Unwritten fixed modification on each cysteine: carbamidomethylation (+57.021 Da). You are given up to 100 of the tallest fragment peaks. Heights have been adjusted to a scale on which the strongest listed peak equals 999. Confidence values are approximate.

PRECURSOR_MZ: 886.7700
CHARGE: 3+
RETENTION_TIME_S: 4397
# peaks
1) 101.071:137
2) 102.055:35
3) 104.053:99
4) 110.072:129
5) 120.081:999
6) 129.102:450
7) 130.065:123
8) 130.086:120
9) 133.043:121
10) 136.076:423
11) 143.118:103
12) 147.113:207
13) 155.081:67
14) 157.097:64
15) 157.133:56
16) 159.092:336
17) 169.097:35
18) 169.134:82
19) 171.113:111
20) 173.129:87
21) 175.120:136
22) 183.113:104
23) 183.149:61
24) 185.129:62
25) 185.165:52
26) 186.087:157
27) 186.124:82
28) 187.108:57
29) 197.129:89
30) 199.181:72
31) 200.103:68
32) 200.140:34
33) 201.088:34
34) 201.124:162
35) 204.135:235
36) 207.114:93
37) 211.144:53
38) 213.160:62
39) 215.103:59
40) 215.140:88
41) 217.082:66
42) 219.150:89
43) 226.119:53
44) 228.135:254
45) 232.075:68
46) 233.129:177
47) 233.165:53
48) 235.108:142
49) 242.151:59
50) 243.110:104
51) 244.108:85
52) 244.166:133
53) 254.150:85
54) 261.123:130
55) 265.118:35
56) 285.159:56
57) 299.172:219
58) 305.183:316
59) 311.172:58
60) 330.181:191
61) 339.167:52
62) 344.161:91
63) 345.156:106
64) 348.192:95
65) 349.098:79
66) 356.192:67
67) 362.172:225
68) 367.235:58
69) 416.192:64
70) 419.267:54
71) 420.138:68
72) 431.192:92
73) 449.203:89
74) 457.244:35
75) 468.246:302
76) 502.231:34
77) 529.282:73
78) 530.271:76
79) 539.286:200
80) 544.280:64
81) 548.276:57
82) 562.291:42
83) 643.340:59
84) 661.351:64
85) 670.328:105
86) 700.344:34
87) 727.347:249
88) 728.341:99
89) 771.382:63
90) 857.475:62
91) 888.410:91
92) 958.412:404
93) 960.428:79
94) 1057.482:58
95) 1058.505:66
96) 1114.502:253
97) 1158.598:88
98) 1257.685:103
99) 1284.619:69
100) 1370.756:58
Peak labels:
ion	m/z
y1 +K	147.113
y2 +G	204.135
y3 +T	305.183
y4 +Y	468.246
y5 +A	539.286
y6 +M	670.328
y7 +G	727.347
y9 +AC	958.412
y10 +V	1057.482
y11 +G	1114.502
y13 +GL	1284.619
b2 +LS	201.124
b3 +F	348.192
b5 +VD	562.291
b6 +V	661.351
y1-H2O	129.102
y1-NH3	130.086
y2-H2O	186.124
y2-NH3	187.108
b2-H2O	183.113
b3-H2O	330.181
b5-H2O	544.280
b6-H2O	643.340
a2	173.129
int(VA-CO)	143.118
int(GV)	157.097
int(VA)	171.113
int(GQ)	186.087
int(SF-CO)	207.114
int(VD)	215.103
int(GLG)	228.135
int(AC)	232.075
int(SF)	235.108
int(GQG)	243.110
int(GW)	244.108
int(YT)	265.118
int(LGQ)	299.172
int(TGW)	345.156
int(CGM)	349.098
int(LGQG)	356.192
int(FVD)	362.172
int(ATGW)	416.192
int(ACGM)	420.138
int(SFVD)	449.203
Q immonium	101.071
M immonium	104.053
F immonium	120.081
C(cam) immonium	133.043
Y immonium	136.076
W immonium	159.092
Best candidate: LSFVDVATGWLGQGLGVACGMAYTGK [99%]
Mods: only the fixed ones | Elemental formula: C119H184N30O35S2 | Share of listed intensity explained: 69% | Taxon: Homo sapiens | Neutral mass: 2657.288 Da

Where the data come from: Organism: Homo sapiens. Recorded for this sample: material: ejaculated spermatozoa. For digestion, trypsin was used. Fragmented using HCD.